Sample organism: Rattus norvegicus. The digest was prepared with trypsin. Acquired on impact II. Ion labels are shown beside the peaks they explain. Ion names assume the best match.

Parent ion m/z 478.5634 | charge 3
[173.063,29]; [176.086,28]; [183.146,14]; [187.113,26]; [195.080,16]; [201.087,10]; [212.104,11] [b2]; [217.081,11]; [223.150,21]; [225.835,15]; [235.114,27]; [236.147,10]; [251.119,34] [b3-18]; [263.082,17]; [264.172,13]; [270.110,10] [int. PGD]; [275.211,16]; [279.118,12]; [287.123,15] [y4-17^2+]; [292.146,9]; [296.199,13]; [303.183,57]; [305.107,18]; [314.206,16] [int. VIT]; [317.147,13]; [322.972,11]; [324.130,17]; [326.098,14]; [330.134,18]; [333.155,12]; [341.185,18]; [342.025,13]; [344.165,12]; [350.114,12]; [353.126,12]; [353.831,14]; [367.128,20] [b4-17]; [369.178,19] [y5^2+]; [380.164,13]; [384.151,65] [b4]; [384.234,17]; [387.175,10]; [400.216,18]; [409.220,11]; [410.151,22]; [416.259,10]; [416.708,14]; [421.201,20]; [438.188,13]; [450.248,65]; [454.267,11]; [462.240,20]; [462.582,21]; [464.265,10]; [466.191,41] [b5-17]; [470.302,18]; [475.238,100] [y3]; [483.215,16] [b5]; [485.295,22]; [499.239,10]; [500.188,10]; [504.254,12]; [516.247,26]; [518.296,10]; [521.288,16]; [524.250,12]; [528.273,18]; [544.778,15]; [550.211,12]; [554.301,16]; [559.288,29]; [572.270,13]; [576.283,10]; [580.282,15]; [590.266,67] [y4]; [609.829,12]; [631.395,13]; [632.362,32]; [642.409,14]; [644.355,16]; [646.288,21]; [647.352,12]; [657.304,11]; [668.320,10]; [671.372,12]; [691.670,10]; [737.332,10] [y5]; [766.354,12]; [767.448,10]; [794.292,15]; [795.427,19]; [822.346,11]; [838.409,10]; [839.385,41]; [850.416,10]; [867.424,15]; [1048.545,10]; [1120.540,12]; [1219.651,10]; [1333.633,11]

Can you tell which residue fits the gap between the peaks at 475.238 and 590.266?
Gap 115.028: aspartate (D), residue mass 115.027.

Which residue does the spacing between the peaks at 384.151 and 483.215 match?
A residue mass of 99.068, that of valine (V), matches the observed gap of 99.064.

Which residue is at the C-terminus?
The residue is arginine (R).

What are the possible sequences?
NPGDVITFDNWR (confident)

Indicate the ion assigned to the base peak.
At m/z 475.238 the ion is y3, which denotes the last 3 residues (NWR), charge 1+.